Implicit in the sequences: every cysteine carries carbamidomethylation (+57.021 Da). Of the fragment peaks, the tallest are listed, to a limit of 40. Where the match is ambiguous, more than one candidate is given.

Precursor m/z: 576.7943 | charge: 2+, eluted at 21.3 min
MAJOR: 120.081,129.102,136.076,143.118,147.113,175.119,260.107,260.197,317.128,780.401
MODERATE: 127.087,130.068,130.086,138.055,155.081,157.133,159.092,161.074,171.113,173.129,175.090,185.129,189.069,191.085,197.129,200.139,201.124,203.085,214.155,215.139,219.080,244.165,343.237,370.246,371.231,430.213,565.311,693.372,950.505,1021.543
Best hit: MAGISQGVYAR
Estimated confidence: 99%
Precursor error: -1.5 ppm; Cleavages seen: 7 of 10; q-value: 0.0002; Stretches of unproven order: G7-A10
Peak assignments:
- 175.119: y1
- 565.311: y5
- 693.372: y6
- 780.401: y7
- 950.505: y9
- 1021.543: y10
- 203.085: b2
- 260.107: b3
- 175.090: a2
- 136.076: immonium Y

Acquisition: This sample is of Gallus gallus origin. The digest was prepared with trypsin. Instrument = Q Exactive HF; fragmentation = HCD.